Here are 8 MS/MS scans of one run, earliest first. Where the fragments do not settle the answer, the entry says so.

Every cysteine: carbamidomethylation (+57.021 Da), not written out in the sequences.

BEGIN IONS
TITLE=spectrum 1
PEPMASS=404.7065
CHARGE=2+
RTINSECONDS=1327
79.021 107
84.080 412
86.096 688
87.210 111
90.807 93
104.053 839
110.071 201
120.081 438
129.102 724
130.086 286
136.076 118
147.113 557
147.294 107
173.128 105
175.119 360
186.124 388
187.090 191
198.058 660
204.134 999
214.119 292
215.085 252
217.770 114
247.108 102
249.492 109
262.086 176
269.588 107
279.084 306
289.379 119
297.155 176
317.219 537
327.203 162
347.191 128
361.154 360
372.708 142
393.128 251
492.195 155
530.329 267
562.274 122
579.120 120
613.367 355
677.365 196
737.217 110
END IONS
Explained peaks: {"147.11": "y(1)", "204.13": "y(2)", "317.22": "y(3)", "530.33": "y(5)", "677.37": "y(6)", "279.08": "b(2)", "393.13": "b(3)", "492.20": "b(4)", "129.10": "y(1)-H2O", "130.09": "y(1)-NH3", "186.12": "y(2)-H2O", "613.37": "y(6)-CH4SO", "215.09": "b(2)-CH4SO", "372.71": "p-CH4SO 2+", "214.12": "internal NV", "262.09": "internal M[+15.9949]N", "327.20": "internal NVI", "361.15": "internal M[+15.9949]NV", "84.08": "immonium K-NH3", "86.10": "immonium L/I", "104.05": "immonium M"}
Call: MM[+15.9949]NVIGK
Confidence: 85%
Close rivals: M[+15.9949]MNVIGK (prob. 15%)

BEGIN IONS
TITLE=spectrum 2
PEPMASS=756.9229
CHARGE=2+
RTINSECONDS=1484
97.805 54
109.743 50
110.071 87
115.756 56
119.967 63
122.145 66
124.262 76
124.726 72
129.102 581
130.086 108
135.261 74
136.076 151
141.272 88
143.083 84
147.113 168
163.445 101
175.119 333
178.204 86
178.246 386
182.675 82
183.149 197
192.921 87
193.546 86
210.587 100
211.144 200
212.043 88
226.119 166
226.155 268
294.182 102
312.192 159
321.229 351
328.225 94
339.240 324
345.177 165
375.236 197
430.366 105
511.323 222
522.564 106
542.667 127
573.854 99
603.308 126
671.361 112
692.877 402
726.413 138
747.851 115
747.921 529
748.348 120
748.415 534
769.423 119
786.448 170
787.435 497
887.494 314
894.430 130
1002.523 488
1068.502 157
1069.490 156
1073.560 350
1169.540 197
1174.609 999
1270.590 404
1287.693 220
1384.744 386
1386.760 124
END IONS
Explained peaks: {"175.12": "y(1)", "375.24": "y(3)", "787.44": "y(7)", "1002.52": "y(9)", "1073.56": "y(10)", "1174.61": "y(11)", "1287.69": "y(12)", "1384.74": "y(13)", "692.88": "y(13) 2+", "226.16": "b(2)", "339.24": "b(3)", "511.32": "b(5)", "726.41": "b(7)", "769.42": "y(7)-H2O", "321.23": "b(3)-H2O", "747.92": "p-H2O 2+", "748.42": "p-NH3 2+", "183.15": "internal PI-CO", "211.14": "internal PI", "294.18": "internal PIT-H2O", "312.19": "internal PIT"}
Call: KPITANTPVTN[+0.9840]TVR
Confidence: 70%
Close rivals: KPITAN[+0.9840]TPVTNTVR (prob. 25%)

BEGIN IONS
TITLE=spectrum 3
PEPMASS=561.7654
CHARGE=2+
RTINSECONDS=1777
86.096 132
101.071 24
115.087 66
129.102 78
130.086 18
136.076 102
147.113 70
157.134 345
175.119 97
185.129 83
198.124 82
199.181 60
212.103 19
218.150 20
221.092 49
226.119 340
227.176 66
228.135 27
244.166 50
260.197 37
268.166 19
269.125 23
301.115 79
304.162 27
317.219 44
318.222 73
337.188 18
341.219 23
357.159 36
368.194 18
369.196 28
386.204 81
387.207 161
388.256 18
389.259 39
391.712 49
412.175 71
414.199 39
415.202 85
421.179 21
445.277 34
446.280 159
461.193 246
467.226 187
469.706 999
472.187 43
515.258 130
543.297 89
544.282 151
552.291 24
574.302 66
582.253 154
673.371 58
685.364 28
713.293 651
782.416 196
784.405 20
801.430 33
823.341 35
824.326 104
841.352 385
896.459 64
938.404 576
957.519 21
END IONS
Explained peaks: {"175.12": "y(1)", "304.16": "y(2)", "467.23": "y(3)", "582.25": "y(4)", "713.29": "y(5)", "841.35": "y(6)", "421.18": "y(6) 2+", "938.40": "y(7)", "469.71": "y(7) 2+", "185.13": "b(2)", "823.34": "y(6)-H2O", "824.33": "y(6)-NH3", "412.18": "y(6)-H2O 2+", "461.19": "y(7)-NH3 2+", "157.13": "a(2)", "198.12": "internal PQ-CO", "226.12": "internal PQ", "357.16": "internal PQM", "472.19": "internal PQMD", "86.10": "immonium L/I", "101.07": "immonium Q", "136.08": "immonium Y"}
Call: ALPQMDYER
Confidence: 99%

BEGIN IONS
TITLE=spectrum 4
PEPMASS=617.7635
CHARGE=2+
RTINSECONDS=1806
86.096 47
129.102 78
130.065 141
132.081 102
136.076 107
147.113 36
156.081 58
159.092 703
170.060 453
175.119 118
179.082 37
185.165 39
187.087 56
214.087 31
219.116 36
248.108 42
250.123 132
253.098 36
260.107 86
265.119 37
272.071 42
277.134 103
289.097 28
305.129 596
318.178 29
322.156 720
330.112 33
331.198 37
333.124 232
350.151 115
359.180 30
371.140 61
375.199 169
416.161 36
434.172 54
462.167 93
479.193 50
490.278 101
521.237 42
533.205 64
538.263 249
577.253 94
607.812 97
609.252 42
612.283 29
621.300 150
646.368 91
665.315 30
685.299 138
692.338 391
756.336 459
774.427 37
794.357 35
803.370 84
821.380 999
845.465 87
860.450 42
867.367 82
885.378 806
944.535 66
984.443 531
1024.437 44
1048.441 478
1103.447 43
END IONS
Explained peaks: {"175.12": "y(1)", "318.18": "y(2)", "375.20": "y(3)", "538.26": "y(4)", "685.30": "y(5)", "756.34": "y(6)", "885.38": "y(7)", "1048.44": "y(8)", "350.15": "b(2)", "479.19": "b(3)", "521.24": "y(4)-NH3", "621.30": "y(5)-CH4SO", "692.34": "y(6)-CH4SO", "821.38": "y(7)-CH4SO", "867.37": "y(7)-H2O", "984.44": "y(8)-CH4SO", "322.16": "a(2)", "609.25": "p-NH3 2+", "136.08": "immonium Y", "159.09": "immonium W"}
Call: WYEAM[+15.9949]YGE[+14.0157]R
Confidence: 90%

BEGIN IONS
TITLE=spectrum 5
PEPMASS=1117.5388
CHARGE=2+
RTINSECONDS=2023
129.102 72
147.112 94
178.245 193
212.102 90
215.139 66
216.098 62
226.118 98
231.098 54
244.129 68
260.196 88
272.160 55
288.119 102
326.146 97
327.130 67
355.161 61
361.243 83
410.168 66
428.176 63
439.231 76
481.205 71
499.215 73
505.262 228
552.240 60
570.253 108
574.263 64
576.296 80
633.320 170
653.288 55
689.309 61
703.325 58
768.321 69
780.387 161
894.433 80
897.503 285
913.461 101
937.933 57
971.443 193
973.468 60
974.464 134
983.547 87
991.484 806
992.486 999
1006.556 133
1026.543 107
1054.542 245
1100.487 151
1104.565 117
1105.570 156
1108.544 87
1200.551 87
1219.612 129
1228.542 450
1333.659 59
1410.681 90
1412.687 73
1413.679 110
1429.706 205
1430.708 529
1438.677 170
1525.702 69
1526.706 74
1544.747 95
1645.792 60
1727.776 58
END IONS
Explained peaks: {"147.11": "y(1)", "260.20": "y(2)", "361.24": "y(3)", "1006.56": "y(9)", "971.44": "b(8)", "1100.49": "b(9)", "1228.54": "b(10)", "1438.68": "b(12)", "1525.70": "b(13)", "129.10": "y(1)-H2O", "215.14": "a(2)", "1200.55": "a(10)", "1410.68": "a(12)", "1108.54": "p-H2O 2+", "1526.71": "b(13) iso1"}
Call: IEEQAREDEQPLSSNFTLK
Confidence: 90%

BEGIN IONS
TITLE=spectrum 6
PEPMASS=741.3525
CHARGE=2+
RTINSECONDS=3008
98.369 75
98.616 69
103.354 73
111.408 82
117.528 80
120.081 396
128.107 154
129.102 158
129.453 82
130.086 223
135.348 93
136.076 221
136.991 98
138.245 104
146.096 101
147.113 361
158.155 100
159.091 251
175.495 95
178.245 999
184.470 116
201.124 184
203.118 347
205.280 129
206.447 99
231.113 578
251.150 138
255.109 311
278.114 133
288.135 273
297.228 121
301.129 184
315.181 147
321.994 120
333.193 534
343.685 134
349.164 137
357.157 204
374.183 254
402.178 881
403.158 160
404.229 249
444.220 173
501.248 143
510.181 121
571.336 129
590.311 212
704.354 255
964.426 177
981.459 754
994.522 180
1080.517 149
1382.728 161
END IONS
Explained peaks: {"147.11": "y(1)", "333.19": "y(2)", "404.23": "y(3)", "590.31": "y(4)", "704.35": "y(5)", "981.46": "y(7)", "1080.52": "y(8)", "231.11": "b(2)", "288.14": "b(3)", "402.18": "b(4)", "501.25": "b(5)", "129.10": "y(1)-H2O", "130.09": "y(1)-NH3", "315.18": "y(2)-H2O", "964.43": "y(7)-NH3", "146.10": "a(1)", "203.12": "a(2)", "374.18": "a(4)", "278.11": "internal NY", "301.13": "internal NW", "120.08": "immonium F", "136.08": "immonium Y", "159.09": "immonium W"}
Call: [+26.0157]-FGGNVNYNWAWK
Confidence: 90%

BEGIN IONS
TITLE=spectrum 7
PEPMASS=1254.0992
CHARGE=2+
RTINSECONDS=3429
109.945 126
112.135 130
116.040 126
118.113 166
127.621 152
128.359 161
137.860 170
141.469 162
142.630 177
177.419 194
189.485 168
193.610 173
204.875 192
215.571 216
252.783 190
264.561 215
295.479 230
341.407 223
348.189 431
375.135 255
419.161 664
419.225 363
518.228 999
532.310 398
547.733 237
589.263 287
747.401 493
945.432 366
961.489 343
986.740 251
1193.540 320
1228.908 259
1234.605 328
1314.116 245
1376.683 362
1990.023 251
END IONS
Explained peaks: {"348.19": "y(3)", "419.23": "y(4)", "532.31": "y(5)", "747.40": "y(7)", "961.49": "y(9)", "1234.61": "y(11)", "1376.68": "y(13)", "419.16": "b(3)", "518.23": "b(4)", "589.26": "b(5)", "945.43": "b(8)"}
Call: [+42.0106]-M[+15.9949]TQVAINEWAACLDVSQLASNK
Confidence: 90%

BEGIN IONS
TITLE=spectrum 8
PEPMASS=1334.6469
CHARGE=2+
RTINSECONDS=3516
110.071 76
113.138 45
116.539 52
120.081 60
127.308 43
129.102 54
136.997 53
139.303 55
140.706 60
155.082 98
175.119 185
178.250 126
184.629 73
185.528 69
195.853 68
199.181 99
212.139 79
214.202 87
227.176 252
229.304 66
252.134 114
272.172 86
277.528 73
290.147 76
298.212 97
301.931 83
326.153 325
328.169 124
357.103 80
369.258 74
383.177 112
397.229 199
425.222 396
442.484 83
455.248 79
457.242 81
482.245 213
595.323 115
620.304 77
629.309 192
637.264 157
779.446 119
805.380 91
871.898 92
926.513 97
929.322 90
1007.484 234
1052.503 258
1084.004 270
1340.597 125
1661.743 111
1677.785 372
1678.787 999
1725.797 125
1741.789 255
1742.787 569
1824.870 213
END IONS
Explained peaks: {"175.12": "y(1)", "290.15": "y(2)", "637.26": "y(5)", "1007.48": "y(9)", "1340.60": "y(12)", "1742.79": "y(16)", "871.90": "y(16) 2+", "1084.00": "y(20) 2+", "227.18": "b(2)", "298.21": "b(3)", "926.51": "b(9)", "1678.79": "y(16)-CH4SO", "199.18": "a(2)", "252.13": "internal GPP", "326.15": "internal PPM", "328.17": "internal PMV", "383.18": "internal GPPM", "425.22": "internal PPMV", "482.25": "internal PMVPG", "120.08": "immonium F"}
Call: ILAFGPPMVPGFTM[+15.9949]AN[+0.9840]GLSISMEDR
Confidence: 85%

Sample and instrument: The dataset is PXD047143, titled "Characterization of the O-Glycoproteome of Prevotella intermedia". Sample from Prevotella intermedia ATCC 25611 = DSM 20706. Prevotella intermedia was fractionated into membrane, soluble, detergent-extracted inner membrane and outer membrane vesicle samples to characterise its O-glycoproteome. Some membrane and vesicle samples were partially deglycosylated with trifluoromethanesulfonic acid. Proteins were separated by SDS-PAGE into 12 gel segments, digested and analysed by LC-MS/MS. Conditions of this sample: strain: ATCC 25611. Enzyme: trypsin. Data acquired on Orbitrap Fusion Lumos.